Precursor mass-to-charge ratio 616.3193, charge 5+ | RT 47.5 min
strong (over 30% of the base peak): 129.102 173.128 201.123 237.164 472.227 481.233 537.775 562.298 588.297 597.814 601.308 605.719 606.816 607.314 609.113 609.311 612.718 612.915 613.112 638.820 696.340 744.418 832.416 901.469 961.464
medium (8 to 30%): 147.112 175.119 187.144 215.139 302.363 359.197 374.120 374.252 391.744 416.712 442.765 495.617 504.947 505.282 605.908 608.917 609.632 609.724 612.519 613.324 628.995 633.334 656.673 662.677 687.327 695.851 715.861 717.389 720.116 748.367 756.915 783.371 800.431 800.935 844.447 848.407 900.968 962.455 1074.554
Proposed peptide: SLLKKPDGVKESTESSNTTIEDEDVKAR isolated at M+1, fairly high, 85% / SLLKKPDGVKESTESSN[Deamidated]TTIEDEDVKAR, very low, 5%
Mods: none | Backbone bonds with an ion: 14 of 27 | Organism: Homo sapiens | Precursor neutral mass: 3076.560 Da (M+1 peak)
Assignments for the leading candidate: {"175.119": "y_1", "374.252": "y_3", "237.164": "y_4++", "717.389": "y_6", "359.197": "y_6++", "832.416": "y_7", "416.712": "y_7++", "961.464": "y_8", "481.233": "y_8++", "1074.554": "y_9", "537.775": "y_9++", "588.297": "y_10++", "638.820": "y_11++", "695.851": "y_12++", "201.123": "b_2", "391.744": "b_7++", "756.915": "b_14++", "504.947": "b_14+++", "800.431": "b_15++", "900.968": "b_17++", "472.227": "y_8-H2O++", "687.327": "y_12-NH3++", "173.128": "a_2", "612.519": "p-H2O^5", "612.718": "p-NH3^5", "187.144": "TI-CO internal", "215.139": "TI internal", "374.120": "EDE internal", "505.282": "b_14+++ iso1", "612.915": "p-NH3^5 iso1", "613.112": "p-NH3^5 iso2", "800.935": "b_15++ iso1", "901.469": "b_17++ iso1"}

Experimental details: The origin of the sample is Homo sapiens. Sample conditions: material: cultured breast cancer cells. enzyme=trypsin. How were the ions fragmented? By HCD.